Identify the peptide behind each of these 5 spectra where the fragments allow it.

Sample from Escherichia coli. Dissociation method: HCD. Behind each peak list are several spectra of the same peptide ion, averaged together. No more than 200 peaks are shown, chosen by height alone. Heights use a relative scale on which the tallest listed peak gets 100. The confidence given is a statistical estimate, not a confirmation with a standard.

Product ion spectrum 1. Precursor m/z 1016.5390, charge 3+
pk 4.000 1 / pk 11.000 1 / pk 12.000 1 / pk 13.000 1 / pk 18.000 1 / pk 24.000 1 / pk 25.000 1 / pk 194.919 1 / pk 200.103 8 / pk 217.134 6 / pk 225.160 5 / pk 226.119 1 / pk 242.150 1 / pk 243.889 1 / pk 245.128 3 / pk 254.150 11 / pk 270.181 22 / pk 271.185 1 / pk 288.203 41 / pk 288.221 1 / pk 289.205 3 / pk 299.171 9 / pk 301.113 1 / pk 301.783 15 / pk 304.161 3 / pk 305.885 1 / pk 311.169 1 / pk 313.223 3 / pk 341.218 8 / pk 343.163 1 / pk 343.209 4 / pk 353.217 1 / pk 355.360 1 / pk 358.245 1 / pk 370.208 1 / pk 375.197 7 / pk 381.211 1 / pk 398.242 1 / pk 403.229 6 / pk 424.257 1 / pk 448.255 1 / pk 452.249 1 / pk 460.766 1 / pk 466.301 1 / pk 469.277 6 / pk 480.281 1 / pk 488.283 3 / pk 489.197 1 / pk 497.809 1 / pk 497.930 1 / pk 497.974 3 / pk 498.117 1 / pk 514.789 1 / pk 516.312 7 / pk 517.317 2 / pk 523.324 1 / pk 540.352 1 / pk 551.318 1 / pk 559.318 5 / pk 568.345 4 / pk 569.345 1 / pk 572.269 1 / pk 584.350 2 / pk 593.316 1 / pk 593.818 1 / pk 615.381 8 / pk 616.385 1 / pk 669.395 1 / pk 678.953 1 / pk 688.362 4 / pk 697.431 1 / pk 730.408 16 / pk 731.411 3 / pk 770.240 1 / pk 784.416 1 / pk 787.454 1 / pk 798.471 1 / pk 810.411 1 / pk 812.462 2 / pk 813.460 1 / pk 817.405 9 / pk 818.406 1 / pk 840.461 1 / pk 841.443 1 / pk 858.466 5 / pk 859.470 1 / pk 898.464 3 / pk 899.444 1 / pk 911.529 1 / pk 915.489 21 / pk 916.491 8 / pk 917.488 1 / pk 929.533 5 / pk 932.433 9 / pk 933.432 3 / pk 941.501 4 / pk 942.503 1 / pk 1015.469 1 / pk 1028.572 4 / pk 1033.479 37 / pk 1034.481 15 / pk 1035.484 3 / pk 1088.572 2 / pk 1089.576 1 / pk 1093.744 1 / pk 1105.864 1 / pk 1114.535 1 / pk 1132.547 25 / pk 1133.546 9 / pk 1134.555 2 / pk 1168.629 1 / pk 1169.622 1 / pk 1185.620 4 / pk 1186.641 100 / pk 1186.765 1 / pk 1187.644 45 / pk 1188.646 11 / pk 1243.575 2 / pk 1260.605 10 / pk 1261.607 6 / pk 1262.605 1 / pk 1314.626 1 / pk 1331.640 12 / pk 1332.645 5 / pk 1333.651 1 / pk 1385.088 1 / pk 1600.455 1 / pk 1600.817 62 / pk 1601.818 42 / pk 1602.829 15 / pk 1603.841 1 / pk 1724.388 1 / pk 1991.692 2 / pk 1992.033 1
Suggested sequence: AKLT(ph)LNGDTAVELDVLKGTLGQDVIDIR
Certainty: about even
Not ruled out: AKLTLNGDT(ph)AVELDVLKGTLGQDVIDIR, less likely; AKLTLNGDTAVELDVLKGT(ph)LGQDVIDIR, less likely
Same sequence; the site is what is uncertain.
Peak annotations (best match): y2 (288.203); y3 (403.229); y4 (516.312); y5 (615.381); y6 (730.408); y7 (858.466); y8 (915.489); y9 (1028.572); y9(2+) (514.789); y11 (1186.641); b3 (313.223); b5(2+) (304.161); y7-H2O (840.461); y7-NH3 (841.443); y8-NH3 (898.464); y11-H2O (1168.629); y15-H2O(2+) (812.462); int. LGQ (299.171); int. GQD (301.113); int. QDV (343.163); y2+i (289.205); y4+i (517.317); y5+i (616.385); y6+i (731.411); y7+i (859.470); y8+i (916.491); y8+2i (917.488); y11-H2O+i (1169.622); y11+i (1187.644); y11+2i (1188.646)

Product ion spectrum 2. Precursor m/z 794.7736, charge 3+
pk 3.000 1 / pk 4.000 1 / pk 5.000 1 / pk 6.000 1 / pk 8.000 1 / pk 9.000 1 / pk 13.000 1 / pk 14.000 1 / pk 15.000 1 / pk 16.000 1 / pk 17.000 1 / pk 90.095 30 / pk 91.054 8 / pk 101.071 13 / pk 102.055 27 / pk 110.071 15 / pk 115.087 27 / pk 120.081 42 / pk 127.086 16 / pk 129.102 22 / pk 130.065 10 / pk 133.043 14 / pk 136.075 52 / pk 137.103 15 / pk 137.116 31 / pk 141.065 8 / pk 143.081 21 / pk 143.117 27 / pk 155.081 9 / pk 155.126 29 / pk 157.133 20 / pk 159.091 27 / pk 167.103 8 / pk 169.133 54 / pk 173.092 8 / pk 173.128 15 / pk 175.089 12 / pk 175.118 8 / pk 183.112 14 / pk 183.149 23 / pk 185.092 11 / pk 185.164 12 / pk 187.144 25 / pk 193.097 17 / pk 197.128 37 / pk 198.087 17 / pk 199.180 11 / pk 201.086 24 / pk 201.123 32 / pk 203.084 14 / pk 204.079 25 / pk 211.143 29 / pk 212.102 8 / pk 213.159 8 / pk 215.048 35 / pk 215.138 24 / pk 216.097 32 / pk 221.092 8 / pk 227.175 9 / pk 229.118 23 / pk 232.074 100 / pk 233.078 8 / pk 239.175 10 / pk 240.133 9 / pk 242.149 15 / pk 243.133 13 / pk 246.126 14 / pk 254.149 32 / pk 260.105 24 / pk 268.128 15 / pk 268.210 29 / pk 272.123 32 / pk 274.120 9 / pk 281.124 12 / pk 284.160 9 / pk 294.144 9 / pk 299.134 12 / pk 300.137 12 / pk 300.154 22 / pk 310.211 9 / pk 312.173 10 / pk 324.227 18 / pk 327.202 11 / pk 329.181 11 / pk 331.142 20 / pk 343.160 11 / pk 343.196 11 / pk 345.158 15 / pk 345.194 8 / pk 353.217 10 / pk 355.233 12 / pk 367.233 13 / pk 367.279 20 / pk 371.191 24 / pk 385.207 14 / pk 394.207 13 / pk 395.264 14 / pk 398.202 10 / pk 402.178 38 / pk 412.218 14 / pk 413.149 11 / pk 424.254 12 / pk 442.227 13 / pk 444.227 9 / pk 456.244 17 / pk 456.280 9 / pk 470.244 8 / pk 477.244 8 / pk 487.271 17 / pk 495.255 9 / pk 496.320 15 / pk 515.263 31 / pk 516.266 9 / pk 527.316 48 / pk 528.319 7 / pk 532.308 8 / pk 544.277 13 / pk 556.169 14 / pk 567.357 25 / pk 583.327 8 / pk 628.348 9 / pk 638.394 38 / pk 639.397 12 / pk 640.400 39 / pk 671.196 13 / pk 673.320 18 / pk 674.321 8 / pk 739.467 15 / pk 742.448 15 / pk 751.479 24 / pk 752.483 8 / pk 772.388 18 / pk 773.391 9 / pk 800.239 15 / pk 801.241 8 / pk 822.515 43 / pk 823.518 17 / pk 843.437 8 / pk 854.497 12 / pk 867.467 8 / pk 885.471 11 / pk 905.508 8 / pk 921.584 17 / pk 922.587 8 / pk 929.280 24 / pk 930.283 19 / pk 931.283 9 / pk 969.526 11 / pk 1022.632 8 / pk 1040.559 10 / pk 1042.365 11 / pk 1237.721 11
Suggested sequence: AC(cam)IGIIT(cam)NPVNTTVAIAAE(cam)VLK
Certainty: about even
Not ruled out: AC(cam)IGIIT(cam)NPVNTTVAIAAEVLK(cam), less likely
Same sequence; the site is what is uncertain.
Peak annotations (best match): b2 (232.074); b3 (345.158); b4 (402.178); b5 (515.263); b6 (628.348); y1-H2O (129.102); y4-H2O (527.316); y8-NH3 (854.497); a2 (204.079); a5 (487.271); immonium C(cam) (133.043); b2+i (233.078); b5+i (516.266); y4-H2O+i (528.319)

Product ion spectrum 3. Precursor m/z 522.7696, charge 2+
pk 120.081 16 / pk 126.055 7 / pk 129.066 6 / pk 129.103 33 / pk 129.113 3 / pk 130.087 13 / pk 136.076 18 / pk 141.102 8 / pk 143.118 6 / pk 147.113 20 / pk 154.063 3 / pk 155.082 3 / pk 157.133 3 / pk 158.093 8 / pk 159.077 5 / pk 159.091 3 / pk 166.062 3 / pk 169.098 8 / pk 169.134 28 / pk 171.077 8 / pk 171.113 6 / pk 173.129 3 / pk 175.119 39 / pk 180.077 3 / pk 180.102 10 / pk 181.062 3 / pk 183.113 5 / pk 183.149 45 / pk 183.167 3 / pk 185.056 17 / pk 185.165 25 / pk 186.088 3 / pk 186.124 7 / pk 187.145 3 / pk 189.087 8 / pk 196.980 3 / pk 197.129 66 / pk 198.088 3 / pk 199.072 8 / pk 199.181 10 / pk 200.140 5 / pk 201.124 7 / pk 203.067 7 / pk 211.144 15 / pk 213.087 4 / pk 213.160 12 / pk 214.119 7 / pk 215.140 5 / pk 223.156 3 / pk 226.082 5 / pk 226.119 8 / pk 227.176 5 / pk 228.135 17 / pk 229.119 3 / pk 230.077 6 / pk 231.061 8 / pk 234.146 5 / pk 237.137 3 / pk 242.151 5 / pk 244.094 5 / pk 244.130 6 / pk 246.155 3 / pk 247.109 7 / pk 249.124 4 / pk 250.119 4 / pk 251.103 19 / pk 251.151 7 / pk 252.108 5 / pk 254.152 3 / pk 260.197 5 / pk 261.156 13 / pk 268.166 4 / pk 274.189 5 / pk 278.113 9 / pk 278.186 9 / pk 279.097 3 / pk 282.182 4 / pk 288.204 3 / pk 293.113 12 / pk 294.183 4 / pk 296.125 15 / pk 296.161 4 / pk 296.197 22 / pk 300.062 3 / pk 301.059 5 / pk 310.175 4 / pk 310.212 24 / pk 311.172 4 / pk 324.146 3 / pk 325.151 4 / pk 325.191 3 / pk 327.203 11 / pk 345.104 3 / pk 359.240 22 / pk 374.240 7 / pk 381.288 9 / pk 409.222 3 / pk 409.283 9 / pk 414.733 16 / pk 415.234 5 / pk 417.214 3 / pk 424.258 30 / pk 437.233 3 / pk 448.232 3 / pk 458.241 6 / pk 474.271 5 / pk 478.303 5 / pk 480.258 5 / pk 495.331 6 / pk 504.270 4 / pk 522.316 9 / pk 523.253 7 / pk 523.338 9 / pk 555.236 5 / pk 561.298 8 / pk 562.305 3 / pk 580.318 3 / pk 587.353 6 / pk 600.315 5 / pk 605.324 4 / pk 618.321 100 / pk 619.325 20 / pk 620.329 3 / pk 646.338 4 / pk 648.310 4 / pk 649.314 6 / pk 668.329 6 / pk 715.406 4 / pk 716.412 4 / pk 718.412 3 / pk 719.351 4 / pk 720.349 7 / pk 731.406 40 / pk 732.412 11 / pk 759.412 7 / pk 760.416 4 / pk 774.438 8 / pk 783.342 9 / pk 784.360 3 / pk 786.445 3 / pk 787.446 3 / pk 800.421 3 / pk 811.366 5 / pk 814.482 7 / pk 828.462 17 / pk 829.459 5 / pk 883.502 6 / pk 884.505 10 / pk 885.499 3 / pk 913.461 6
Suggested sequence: ESPLGSDLAR
Certainty: almost certain
Peak annotations: y1 (175.119); y2 (246.155); y3 (359.240); y4 (474.271); y5 (561.298); y6 (618.321); y7 (731.406); y8 (828.462); y8(2+) (414.733); y9(2+) (458.241); y1-NH3 (158.093); y6-H2O (600.315); b2-H2O (199.072); b3-H2O (296.125); a2 (189.087); int. PLG (268.166); immonium R (129.113); y8(2+)+i (415.234); y5+i (562.305); y6+i (619.325); y6+2i (620.329); y7+i (732.412); y8+i (829.459)

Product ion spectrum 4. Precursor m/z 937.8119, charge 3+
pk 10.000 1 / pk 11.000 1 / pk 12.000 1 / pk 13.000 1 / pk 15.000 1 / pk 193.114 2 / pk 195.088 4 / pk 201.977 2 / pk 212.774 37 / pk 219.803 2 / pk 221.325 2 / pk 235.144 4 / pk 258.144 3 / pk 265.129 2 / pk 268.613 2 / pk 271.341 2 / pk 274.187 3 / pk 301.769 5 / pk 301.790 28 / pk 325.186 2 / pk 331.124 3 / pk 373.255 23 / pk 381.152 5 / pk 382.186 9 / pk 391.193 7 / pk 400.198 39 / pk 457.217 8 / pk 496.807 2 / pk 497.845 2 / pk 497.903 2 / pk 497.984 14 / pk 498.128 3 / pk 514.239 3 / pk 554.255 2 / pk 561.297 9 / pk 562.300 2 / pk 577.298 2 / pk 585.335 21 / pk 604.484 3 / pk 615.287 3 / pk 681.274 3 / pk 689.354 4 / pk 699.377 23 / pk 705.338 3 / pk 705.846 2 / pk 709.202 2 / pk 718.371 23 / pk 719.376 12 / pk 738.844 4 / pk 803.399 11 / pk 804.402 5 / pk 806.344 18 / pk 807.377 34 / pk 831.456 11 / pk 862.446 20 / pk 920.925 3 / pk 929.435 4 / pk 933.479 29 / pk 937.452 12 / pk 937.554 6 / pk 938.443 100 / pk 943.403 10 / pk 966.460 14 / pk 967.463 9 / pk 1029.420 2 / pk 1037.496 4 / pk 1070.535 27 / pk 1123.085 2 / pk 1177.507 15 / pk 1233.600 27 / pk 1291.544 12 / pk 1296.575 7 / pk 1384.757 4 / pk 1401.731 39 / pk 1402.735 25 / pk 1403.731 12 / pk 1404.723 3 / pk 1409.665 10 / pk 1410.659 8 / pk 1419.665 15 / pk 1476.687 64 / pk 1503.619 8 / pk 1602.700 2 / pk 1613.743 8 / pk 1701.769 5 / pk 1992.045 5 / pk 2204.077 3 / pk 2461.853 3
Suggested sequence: PISQGGLLK(ac)YVHGGEYHAYNPDVVR
Certainty: highly likely
Peak annotations: y2 (274.187); y3 (373.255); y5 (585.335); y6 (699.377); y7 (862.446); y8 (933.479); y9 (1070.535); y10 (1233.600); y12 (1419.665); y13 (1476.687); y13(2+) (738.844); y14 (1613.743); y14(2+) (807.377); y16-H2O(2+) (929.435); int. HG (195.088); int. HGGE (381.152); int. YVH (400.198); int. YVHG (457.217)

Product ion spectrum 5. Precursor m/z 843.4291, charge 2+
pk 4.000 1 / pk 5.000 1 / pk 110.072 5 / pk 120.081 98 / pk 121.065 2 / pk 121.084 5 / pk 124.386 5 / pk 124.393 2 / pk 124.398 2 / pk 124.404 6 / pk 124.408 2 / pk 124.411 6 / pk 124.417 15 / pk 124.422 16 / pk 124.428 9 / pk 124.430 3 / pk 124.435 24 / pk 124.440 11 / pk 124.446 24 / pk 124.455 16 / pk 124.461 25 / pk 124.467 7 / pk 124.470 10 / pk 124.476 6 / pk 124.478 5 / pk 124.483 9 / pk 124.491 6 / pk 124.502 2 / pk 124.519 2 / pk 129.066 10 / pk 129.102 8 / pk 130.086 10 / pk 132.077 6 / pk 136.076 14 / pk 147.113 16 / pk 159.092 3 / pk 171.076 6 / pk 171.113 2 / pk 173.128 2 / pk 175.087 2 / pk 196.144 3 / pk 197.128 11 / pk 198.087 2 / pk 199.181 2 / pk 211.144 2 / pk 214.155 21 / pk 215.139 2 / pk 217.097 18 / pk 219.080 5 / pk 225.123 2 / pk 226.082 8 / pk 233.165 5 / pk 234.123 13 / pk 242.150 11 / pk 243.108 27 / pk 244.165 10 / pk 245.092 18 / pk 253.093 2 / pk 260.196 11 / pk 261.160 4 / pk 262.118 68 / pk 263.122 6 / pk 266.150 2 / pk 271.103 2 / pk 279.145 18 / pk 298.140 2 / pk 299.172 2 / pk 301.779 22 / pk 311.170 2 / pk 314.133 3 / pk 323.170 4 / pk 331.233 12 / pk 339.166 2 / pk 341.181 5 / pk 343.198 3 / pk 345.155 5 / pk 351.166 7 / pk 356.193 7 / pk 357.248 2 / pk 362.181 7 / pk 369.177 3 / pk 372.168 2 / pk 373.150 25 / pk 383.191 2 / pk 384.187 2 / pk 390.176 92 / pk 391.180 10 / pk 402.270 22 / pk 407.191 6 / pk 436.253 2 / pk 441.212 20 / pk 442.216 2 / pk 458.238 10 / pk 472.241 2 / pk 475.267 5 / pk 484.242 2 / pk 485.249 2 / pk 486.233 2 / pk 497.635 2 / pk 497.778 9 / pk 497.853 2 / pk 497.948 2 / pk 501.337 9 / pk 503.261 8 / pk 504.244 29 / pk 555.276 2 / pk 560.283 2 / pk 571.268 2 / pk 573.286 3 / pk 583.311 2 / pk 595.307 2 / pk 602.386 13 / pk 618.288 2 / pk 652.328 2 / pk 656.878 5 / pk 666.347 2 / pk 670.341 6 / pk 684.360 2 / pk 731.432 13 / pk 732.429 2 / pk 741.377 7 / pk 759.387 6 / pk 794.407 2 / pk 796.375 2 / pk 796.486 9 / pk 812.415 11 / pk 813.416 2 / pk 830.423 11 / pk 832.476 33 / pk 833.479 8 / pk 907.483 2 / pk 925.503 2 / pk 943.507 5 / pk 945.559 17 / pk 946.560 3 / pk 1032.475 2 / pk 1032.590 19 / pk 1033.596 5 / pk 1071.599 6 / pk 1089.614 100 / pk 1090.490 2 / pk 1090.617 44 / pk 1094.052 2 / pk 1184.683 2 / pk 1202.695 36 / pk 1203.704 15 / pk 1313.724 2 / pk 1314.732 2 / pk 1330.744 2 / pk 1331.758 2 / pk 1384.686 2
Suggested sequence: FNQIGS(ph)LTETLAAIK
Certainty: about even
Not ruled out: FNQIGSLT(ph)ETLAAIK, less likely; FNQIGSLTET(ph)LAAIK, less likely
Same sequence; the site is what is uncertain.
Peak annotations (best match): y1 (147.113); y2 (260.196); y3 (331.233); y4 (402.270); b2 (262.118); b3 (390.176); b4 (503.261); b5 (560.283); y1-H2O (129.102); y1-NH3 (130.086); y10-NH3(2+) (555.276); b2-NH3 (245.092); b3-H2O (372.168); b3-NH3 (373.150); b4-NH3 (486.233); a2 (234.123); a3 (362.181); a4 (475.267); int. QIG (299.172); int. NQI (356.193); immonium F (120.081); immonium F+i (121.084); b2+i (263.122); b3+i (391.180)